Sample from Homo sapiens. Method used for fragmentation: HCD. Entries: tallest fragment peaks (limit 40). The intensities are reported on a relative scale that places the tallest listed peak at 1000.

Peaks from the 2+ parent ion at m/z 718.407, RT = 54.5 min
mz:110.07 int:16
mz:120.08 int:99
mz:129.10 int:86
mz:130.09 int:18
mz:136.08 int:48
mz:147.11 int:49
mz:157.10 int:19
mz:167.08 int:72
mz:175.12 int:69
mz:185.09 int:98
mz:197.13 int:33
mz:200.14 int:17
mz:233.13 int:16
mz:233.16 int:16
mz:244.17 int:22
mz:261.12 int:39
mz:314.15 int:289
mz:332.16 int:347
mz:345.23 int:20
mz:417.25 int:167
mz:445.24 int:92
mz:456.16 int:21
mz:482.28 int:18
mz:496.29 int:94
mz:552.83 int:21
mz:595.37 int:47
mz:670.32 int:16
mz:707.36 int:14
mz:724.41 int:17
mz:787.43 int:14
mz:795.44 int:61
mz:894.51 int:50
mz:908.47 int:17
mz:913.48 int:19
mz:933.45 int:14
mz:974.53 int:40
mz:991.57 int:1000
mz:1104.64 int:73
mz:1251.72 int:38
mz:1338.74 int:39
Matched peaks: 175.12 [y1 +R], 345.23 [y3 +GL], 482.28 [y4 +H], 595.37 [y5 +L], 724.41 [y6 +E], 795.44 [y7 +A], 894.51 [y8 +V], 991.57 [y9 +P], 496.29 [y9++], 1104.64 [y10 +L], 552.83 [y10++], 1251.72 [y11 +F], 1338.74 [y12 +S], 185.09 [b2 +PS], 332.16 [b3 +F], 445.24 [b4 +L], 974.53 [y9-NH3], 167.08 [b2-H2O], 314.15 [b3-H2O], 157.10 [a2], 417.25 [a4], 197.13 [int PV], 110.07 [immonium H], 120.08 [immonium F]
Peptide: PSFLPVAELHGLR [0.99]
Mods: none
Elemental formula: C67H106N18O17
Explained intensity: 87%
Protein match: Genetic suppressor element 1 (GSE1, Q14687)
Species: Homo sapiens
Precursor neutral mass: 1434.799 Da